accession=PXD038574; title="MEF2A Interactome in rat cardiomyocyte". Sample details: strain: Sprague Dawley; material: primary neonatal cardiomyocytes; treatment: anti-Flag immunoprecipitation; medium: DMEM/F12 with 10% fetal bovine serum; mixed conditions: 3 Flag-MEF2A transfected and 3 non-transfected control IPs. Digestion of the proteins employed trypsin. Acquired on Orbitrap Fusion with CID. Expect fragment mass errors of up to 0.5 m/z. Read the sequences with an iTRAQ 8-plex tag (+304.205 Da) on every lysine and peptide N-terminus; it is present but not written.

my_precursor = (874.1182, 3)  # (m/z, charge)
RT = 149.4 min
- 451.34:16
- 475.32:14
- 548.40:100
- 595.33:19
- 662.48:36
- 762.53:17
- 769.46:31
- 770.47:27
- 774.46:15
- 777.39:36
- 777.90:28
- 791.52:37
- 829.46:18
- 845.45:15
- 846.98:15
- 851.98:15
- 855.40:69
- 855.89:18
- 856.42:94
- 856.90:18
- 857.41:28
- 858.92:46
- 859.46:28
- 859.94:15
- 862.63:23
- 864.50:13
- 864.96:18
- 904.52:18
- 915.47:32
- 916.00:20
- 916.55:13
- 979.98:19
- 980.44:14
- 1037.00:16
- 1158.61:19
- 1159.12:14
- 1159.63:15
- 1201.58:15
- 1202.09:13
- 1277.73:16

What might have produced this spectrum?
GITWGEDTLM[+15.9949]EYLENPK, 99%

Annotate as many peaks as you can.
451.34 (y1), 475.32 (b2), 548.40 (y2), 662.48 (y3), 762.53 (b4), 774.46 (y4-NH3), 777.39 (b11++), 791.52 (y4), 858.92 (b12++), 904.52 (y5), 915.47 (b13++), 979.98 (b14++), 1037.00 (b15++), 1277.73 (b9)

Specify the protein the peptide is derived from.
Cytochrome c, somatic (Cycs, P62898), residues 57 to 73 (other genes whose proteins hold it: 1).